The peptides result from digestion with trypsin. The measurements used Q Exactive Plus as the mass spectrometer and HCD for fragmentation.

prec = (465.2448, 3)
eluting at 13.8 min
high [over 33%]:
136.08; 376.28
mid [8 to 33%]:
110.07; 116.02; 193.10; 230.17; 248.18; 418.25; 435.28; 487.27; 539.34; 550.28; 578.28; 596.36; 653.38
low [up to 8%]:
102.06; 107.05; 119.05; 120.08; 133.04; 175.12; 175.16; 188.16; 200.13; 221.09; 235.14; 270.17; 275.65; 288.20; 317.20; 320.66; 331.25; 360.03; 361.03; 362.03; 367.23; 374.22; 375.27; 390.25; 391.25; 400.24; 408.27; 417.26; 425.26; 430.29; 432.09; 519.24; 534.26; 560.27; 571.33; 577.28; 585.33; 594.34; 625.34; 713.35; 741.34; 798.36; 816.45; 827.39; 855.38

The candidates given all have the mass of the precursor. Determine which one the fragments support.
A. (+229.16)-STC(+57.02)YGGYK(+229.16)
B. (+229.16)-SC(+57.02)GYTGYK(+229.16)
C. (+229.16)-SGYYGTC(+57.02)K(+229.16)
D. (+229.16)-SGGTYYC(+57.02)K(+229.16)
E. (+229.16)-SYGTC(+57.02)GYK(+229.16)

Pick A, (+229.16)-STC(+57.02)YGGYK(+229.16).

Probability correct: 99%
Labelled peaks: 133.04 Imm-C(cam) | 136.08 Imm-Y | 193.10 internal YG-CO | 221.09 internal YG | 230.17 intact tag | 270.17 y2^2+ | 317.20 b1 | 376.28 y1 | 390.25 a2 | 400.24 b2-H2O | 418.25 b2 | 539.34 y2 | 550.28 a3 | 560.27 b3-H2O | 578.28 b3 | 596.36 y3 | 653.38 y4 | 713.35 a4 | 741.34 b4 | 798.36 b5 | 816.45 y5 | 827.39 a6 | 855.38 b6